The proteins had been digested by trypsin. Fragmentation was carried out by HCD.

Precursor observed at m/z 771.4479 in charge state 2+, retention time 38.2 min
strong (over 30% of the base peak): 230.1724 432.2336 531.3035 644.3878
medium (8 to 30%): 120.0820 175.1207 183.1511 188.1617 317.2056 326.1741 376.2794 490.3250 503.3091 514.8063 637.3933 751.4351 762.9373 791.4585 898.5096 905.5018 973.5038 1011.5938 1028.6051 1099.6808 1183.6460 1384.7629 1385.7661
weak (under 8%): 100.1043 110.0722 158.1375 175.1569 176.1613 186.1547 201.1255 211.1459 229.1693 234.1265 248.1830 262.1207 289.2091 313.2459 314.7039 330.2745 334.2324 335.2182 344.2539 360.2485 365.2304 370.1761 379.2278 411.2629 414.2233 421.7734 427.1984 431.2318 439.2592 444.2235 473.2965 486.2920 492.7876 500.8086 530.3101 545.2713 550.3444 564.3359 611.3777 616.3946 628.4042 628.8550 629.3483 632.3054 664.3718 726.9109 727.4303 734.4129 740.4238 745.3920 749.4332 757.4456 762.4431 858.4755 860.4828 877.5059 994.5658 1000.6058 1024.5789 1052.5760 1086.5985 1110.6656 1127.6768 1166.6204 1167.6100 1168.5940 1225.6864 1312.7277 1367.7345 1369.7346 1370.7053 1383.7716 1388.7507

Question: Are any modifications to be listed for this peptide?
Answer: Yes, it has a TMT 6/10/11-plex tag on the N-terminus and a TMT 6/10/11-plex tag on K9.

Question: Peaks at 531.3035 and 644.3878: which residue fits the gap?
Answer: Difference 113.0843, in line with leucine or isoleucine (L/I) (residue mass 113.0841).

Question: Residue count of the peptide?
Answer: Length: 9 residues.

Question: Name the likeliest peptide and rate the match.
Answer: [+229.1629]-SDVLFNFNK[+229.1629], probability 99%

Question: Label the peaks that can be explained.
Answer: 376.2794: y1; 490.3250: y2; 637.3933: y3; 751.4351: y4; 898.5096: y5; 1011.5938: y6; 1110.6656: y7; 1225.6864: y8; 317.2056: b1; 432.2336: b2; 531.3035: b3; 644.3878: b4; 791.4585: b5; 905.5018: b6; 1052.5760: b7; 1166.6204: b8; 473.2965: y2-NH3; 734.4129: y4-NH3; 994.5658: y6-NH3; 414.2233: b2-H2O; 289.2091: a1; 503.3091: a3; 616.3946: a4; 877.5059: a6; 1024.5789: a7; 762.4431: prec-H2O²⁺; 762.9373: prec-NH3²⁺; 234.1265: int FN-CO; 262.1207: int FN; 120.0820: imm(F); 230.1724: whole tag

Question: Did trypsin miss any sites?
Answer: No missed cleavages.